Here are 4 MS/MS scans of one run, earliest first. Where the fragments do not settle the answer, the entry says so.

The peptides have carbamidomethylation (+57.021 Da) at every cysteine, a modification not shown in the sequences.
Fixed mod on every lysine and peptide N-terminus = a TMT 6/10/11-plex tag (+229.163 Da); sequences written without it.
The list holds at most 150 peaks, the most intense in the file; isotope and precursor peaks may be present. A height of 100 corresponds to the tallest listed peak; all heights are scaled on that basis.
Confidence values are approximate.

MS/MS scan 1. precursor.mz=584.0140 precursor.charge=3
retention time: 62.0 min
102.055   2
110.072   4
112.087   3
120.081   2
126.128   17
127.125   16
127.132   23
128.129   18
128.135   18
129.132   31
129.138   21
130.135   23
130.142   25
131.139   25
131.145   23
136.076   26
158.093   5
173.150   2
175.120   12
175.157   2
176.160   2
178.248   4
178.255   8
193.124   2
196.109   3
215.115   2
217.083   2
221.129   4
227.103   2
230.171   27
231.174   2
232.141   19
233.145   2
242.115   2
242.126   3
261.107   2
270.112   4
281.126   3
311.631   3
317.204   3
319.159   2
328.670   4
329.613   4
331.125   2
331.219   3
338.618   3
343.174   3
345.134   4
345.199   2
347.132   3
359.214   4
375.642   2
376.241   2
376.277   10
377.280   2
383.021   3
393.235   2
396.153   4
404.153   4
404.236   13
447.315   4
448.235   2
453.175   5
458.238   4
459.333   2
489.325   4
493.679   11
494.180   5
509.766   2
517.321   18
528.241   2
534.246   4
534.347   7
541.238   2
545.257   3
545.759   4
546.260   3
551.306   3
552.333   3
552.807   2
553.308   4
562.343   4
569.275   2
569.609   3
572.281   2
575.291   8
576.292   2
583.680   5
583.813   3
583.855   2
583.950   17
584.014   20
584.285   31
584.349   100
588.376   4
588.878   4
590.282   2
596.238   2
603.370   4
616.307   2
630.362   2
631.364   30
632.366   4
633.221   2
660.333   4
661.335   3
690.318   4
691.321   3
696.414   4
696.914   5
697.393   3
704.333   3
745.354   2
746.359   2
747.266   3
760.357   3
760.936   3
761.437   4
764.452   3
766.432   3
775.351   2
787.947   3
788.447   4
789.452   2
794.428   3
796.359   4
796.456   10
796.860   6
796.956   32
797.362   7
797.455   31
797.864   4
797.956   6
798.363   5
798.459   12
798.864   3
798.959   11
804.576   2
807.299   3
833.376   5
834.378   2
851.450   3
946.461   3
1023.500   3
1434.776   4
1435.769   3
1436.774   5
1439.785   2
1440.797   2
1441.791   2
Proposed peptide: ETDEEIAKK [strong, 90%]
Theoretical neutral mass: 1749.0129 Da
Precursor error: +4.2 ppm
Precursor neutral mass: 1749.020 Da
Peak labels:
* 102.06 = Imm-E
* 126.13 = reporter
* 127.13 = reporter
* 127.13 = reporter
* 128.13 = reporter
* 128.14 = reporter
* 129.13 = reporter
* 129.14 = reporter
* 130.14 = reporter
* 130.14 = reporter
* 131.14 = reporter
* 131.15 = reporter
* 230.17 = cleaved tag
* 231.17 = cleaved tag 13C
* 331.22 = a1
* 359.21 = b1
* 376.28 = y1
* 377.28 = y1 13C
* 459.33 = y4 2+
* 575.29 = b3
* 576.29 = b3 13C
* 584.01 = prec 3+
* 588.38 = y6 2+
* 588.88 = y6 2+ 13C
* 696.41 = y8 2+
* 696.91 = y8 2+ 13C
* 704.33 = b4
* 804.58 = y3
* 833.38 = b5
* 834.38 = b5 13C
* 946.46 = b6

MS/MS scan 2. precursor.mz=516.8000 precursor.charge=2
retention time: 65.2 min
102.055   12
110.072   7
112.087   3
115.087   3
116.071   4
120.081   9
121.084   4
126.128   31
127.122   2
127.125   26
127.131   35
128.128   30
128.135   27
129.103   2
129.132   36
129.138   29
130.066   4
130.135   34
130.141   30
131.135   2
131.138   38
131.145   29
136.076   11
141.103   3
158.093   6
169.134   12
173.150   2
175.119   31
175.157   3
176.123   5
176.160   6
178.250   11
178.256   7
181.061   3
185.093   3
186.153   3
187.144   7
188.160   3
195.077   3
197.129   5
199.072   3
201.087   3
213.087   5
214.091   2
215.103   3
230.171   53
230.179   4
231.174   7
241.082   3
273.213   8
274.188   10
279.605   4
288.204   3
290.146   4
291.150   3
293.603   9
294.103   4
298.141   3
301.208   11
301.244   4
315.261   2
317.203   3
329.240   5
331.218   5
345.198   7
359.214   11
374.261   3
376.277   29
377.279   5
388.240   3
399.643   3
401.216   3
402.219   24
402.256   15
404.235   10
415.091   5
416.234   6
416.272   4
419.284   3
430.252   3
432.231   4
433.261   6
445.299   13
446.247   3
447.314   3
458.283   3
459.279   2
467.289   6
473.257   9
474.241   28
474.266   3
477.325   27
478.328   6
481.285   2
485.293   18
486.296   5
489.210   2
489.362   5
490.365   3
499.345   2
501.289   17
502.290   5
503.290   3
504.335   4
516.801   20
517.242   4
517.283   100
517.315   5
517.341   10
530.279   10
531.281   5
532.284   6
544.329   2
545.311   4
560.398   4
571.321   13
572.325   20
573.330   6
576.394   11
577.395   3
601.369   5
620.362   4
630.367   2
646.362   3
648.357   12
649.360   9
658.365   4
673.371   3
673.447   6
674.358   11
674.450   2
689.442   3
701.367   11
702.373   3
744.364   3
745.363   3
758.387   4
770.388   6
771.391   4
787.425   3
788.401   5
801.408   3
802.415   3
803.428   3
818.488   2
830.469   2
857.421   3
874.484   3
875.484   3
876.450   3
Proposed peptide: DLSEALR [very weak, 35%]; else SDIEIAR [very weak, 20%]
Precursor neutral mass: 1031.585 Da
Peak labels, taking the likeliest candidate:
* 102.06 = Imm-E
* 112.09 = Imm-R-NH3
* 126.13 = reporter
* 127.12 = reporter
* 127.13 = reporter
* 127.13 = reporter
* 128.13 = reporter
* 128.14 = reporter
* 129.13 = reporter
* 129.14 = reporter
* 130.14 = reporter
* 130.14 = reporter
* 131.14 = reporter
* 131.14 = reporter
* 131.15 = reporter
* 158.09 = y1-NH3
* 175.12 = y1
* 176.12 = y1 13C
* 230.17 = cleaved tag
* 231.17 = cleaved tag 13C
* 288.20 = y2
* 317.20 = a1
* 345.20 = b1
* 458.28 = b2
* 516.80 = prec 2+
* 545.31 = b3
* 646.36 = a4
* 674.36 = b4

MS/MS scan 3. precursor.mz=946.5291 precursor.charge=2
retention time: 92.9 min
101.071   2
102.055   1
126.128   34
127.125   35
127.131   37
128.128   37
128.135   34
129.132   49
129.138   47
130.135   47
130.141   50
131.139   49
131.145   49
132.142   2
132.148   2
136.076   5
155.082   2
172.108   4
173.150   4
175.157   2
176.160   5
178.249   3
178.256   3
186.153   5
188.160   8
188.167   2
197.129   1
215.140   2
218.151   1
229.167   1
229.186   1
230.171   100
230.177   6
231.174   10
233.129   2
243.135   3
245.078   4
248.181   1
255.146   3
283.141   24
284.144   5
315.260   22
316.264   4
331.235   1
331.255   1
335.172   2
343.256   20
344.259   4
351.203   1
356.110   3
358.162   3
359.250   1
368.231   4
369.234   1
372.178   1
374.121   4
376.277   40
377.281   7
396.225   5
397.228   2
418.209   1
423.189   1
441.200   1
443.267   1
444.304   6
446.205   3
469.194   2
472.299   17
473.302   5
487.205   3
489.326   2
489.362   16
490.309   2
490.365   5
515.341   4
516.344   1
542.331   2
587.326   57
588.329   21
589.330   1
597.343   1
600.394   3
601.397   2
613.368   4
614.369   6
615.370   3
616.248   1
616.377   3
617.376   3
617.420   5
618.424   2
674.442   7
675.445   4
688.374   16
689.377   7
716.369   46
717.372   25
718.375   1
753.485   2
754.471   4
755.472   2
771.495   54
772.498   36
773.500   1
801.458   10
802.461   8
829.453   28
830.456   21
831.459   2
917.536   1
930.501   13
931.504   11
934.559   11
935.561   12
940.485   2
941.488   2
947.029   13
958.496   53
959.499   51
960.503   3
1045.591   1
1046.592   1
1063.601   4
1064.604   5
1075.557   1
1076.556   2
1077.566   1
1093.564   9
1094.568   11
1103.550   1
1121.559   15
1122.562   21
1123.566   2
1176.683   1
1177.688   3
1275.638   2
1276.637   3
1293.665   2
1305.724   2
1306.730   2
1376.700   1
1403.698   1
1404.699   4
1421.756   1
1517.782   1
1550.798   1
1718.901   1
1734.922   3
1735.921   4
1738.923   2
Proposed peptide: IEDELEYPGQIK [very strong, 99%]
Theoretical neutral mass: 1891.0344 Da
Precursor error: +4.9 ppm
Precursor neutral mass: 1891.044 Da
Peak labels:
* 101.07 = Imm-Q
* 102.06 = Imm-E
* 126.13 = reporter
* 127.13 = reporter
* 127.13 = reporter
* 128.13 = reporter
* 128.14 = reporter
* 129.13 = reporter
* 129.14 = reporter
* 130.14 = reporter
* 130.14 = reporter
* 131.14 = reporter
* 131.15 = reporter
* 132.14 = reporter 13C
* 132.15 = reporter 13C
* 136.08 = Imm-Y
* 155.08 = internal-PG
* 215.14 = internal-EL-CO
* 230.17 = cleaved tag
* 231.17 = cleaved tag 13C
* 243.14 = internal-EL
* 245.08 = internal-ED
* 283.14 = internal-PGQ
* 284.14 = internal-PGQ 13C
* 315.26 = a1
* 316.26 = a1 13C
* 343.26 = b1
* 344.26 = b1 13C
* 356.11 = internal-EDE-H2O
* 358.16 = internal-DEL
* 359.25 = y1-NH3
* 372.18 = internal-ELE
* 374.12 = internal-EDE
* 376.28 = y1
* 377.28 = y1 13C
* 396.23 = internal-PGQI
* 397.23 = internal-PGQI 13C
* 444.30 = a2
* 446.21 = internal-YPGQ
* 472.30 = b2
* 473.30 = b2 13C
* 487.21 = internal-EDEL
* 489.36 = y2
* 490.37 = y2 13C
* 587.33 = b3
* 588.33 = b3 13C
* 589.33 = b3 13C2
* 600.39 = y3-NH3
* 601.40 = y3-NH3 13C
* 617.42 = y3
* 618.42 = y3 13C
* 674.44 = y4
* 675.45 = y4 13C
* 688.37 = a4
* 689.38 = a4 13C
* 716.37 = b4
* 717.37 = b4 13C
* 718.38 = b4 13C2
* 754.47 = y5-NH3
* 755.47 = y5-NH3 13C
* 771.50 = y5
* 772.50 = y5 13C
* 773.50 = y5 13C2
* 801.46 = a5
* 802.46 = a5 13C
* 829.45 = b5
* 830.46 = b5 13C
* 831.46 = b5 13C2
* 917.54 = y6-NH3
* 930.50 = a6
* 931.50 = a6 13C
* 934.56 = y6
* 935.56 = y6 13C
* 940.49 = b6-H2O
* 941.49 = b6-H2O 13C
* 958.50 = b6
* 959.50 = b6 13C
* 960.50 = b6 13C2
* 1045.59 = y7-H2O
* 1046.59 = y7-H2O 13C
* 1063.60 = y7
* 1064.60 = y7 13C
* 1093.56 = a7
* 1094.57 = a7 13C
* 1103.55 = b7-H2O
* 1121.56 = b7
* 1176.68 = y8
* 1275.64 = b9
* 1305.72 = y9
* 1306.73 = y9 13C
* 1403.70 = b10

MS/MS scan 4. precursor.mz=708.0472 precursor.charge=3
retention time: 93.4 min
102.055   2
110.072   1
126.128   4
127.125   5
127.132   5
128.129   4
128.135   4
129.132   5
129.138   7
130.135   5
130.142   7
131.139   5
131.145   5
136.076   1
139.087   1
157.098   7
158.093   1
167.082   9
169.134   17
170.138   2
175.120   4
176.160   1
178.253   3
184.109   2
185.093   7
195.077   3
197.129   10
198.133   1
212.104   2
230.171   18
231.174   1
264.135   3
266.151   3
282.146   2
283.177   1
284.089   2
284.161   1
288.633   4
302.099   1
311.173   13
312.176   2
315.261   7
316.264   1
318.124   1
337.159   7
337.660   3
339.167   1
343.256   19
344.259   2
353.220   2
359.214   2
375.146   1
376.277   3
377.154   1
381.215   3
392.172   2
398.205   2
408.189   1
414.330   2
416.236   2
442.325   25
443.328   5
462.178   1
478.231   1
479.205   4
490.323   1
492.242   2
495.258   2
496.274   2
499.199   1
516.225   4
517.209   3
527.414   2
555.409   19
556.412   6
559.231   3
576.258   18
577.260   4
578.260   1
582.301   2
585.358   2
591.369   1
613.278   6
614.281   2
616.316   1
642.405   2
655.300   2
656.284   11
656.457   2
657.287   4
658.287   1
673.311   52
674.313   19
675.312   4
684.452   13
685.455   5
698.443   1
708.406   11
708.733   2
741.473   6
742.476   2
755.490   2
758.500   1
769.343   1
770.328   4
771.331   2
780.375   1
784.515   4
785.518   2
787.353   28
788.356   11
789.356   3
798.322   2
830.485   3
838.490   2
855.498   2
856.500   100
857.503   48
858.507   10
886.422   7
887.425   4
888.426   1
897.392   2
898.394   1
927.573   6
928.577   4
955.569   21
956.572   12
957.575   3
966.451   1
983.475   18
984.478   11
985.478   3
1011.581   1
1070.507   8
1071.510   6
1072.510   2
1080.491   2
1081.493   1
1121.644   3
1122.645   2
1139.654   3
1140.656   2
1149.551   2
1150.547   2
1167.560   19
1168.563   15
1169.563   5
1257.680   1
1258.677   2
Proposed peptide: IVLEGDVPSPVNPPSGCR [very strong, 99%]
Theoretical neutral mass: 2121.1091 Da
Precursor error: +5.0 ppm
Precursor neutral mass: 2121.120 Da
Peak labels:
* 102.06 = Imm-E
* 126.13 = reporter
* 127.13 = reporter
* 127.13 = reporter
* 128.13 = reporter
* 128.14 = reporter
* 129.13 = reporter
* 129.14 = reporter
* 130.14 = reporter
* 130.14 = reporter
* 131.14 = reporter
* 131.15 = reporter
* 157.10 = internal-PS-CO
* 158.09 = y1-NH3
* 167.08 = internal-PS-H2O
* 169.13 = internal-VP-CO
* 170.14 = internal-VP-CO 13C
* 175.12 = y1
* 184.11 = internal-NP-CO
* 185.09 = internal-PS
* 197.13 = internal-VP
* 198.13 = internal-VP 13C
* 212.10 = internal-NP
* 230.17 = cleaved tag
* 231.17 = cleaved tag 13C
* 264.14 = internal-PSP-H2O
* 266.15 = internal-VPS-H2O
* 282.15 = internal-PSP
* 284.09 = internal-EGD-H2O
* 284.16 = internal-VPS
* 288.63 = y5 2+
* 302.10 = internal-EGD
* 311.17 = internal-PVN
* 312.18 = internal-PVN 13C
* 315.26 = a1
* 316.26 = a1 13C
* 318.12 = y2-NH3
* 337.16 = y6 2+
* 337.66 = y6 2+ 13C
* 339.17 = internal-PPSG
* 343.26 = b1
* 344.26 = b1 13C
* 375.15 = y3-NH3
* 381.22 = internal-VPSP
* 392.17 = y3
* 398.21 = internal-SPVN
* 414.33 = a2
* 442.33 = b2
* 443.33 = b2 13C
* 462.18 = y4-NH3
* 479.21 = y4
* 492.24 = y9 2+
* 495.26 = internal-PSPVN
* 499.20 = internal-PPSGC
* 527.41 = a3
* 555.41 = b3
* 556.41 = b3 13C
* 559.23 = y5-NH3
* 576.26 = y5
* 577.26 = y5 13C
* 578.26 = y5 13C2
* 655.30 = y6-H2O
* 656.28 = y6-NH3
* 656.46 = a4
* 657.29 = y6-NH3 13C
* 658.29 = y6-NH3 13C2
* 673.31 = y6
* 674.31 = y6 13C
* 675.31 = y6 13C2
* 684.45 = b4
* 685.46 = b4 13C
* 741.47 = b5
* 742.48 = b5 13C
* 769.34 = y7-H2O
* 770.33 = y7-NH3
* 771.33 = y7-NH3 13C
* 787.35 = y7
* 788.36 = y7 13C
* 789.36 = y7 13C2
* 838.49 = b6-H2O
* 856.50 = b6
* 857.50 = b6 13C
* 858.51 = b6 13C2
* 886.42 = y8
* 887.43 = y8 13C
* 888.43 = y8 13C2
* 927.57 = a7
* 928.58 = a7 13C
* 955.57 = b7
* 956.57 = b7 13C
* 957.58 = b7 13C2
* 966.45 = y9-NH3
* 983.48 = y9
* 984.48 = y9 13C
* 985.48 = y9 13C2
* 1070.51 = y10
* 1071.51 = y10 13C
* 1072.51 = y10 13C2
* 1121.64 = b9-H2O
* 1122.65 = b9-H2O 13C
* 1139.65 = b9
* 1140.66 = b9 13C
* 1149.55 = y11-H2O
* 1167.56 = y11
* 1168.56 = y11 13C
* 1169.56 = y11 13C2

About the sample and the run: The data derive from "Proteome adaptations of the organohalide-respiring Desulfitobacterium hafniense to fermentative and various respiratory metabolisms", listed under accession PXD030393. Taxon: Desulfitobacterium hafniense DCB-2. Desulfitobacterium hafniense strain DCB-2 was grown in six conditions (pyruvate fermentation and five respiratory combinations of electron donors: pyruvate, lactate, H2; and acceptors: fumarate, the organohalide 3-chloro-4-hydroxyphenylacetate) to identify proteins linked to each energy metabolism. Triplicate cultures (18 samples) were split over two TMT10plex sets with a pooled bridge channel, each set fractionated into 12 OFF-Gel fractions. The sample: strain: DCB-2; material: cells; extract: OFF-Gel peptide fraction; fraction: 01. The peptides result from digestion with trypsin. The instrument was Orbitrap Fusion Lumos, and the fragmentation method was HCD.